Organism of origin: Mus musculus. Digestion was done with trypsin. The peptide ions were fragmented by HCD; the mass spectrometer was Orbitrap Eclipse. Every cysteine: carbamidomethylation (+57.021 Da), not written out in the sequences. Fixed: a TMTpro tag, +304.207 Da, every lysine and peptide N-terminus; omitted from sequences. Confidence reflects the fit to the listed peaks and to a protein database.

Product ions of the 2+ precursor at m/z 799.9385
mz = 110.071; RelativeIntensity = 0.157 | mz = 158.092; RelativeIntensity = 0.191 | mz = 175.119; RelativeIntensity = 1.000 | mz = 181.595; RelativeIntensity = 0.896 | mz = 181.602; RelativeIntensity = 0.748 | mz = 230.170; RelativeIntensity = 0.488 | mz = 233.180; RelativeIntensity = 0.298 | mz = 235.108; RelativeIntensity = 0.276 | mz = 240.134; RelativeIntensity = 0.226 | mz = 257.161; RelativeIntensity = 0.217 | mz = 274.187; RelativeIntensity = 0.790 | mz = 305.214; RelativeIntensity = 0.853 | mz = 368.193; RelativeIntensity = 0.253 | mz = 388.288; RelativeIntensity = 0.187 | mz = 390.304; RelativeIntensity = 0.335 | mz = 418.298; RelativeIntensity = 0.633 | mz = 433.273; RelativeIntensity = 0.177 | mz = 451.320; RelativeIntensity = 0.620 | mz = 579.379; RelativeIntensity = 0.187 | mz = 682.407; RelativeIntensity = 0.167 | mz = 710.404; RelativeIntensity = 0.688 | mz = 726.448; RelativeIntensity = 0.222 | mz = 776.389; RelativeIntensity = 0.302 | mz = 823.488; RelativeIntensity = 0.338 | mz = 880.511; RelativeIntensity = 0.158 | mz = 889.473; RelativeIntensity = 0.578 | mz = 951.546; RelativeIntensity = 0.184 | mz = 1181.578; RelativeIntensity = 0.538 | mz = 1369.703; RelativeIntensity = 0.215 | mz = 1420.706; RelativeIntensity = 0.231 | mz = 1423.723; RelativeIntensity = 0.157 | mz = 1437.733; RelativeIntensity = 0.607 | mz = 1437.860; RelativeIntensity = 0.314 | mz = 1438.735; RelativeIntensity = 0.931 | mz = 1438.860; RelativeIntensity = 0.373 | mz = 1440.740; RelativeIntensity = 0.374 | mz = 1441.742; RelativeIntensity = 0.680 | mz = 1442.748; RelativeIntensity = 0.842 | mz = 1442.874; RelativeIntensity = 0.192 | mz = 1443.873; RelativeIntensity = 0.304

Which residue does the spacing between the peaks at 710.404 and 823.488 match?
Peak-to-peak difference 113.084; matches leucine or isoleucine (L/I), residue mass 113.084.

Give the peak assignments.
{"y1 +R": 175.119, "y2 +V": 274.187, "y8": 776.389, "y9 +I": 889.473, "y11 +YE": 1181.578, "b1 +L": 418.298, "b3 +YE": 710.404, "b4 +I": 823.488, "b5 +G": 880.511, "b6 +A": 951.546, "y1-NH3": 158.092, "y2-NH3": 257.161, "a1": 390.304, "a3": 682.407, "whole tag": 305.214}

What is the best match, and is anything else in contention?
LYEIGAGTSEVR
Confidence in the match: firm, 99%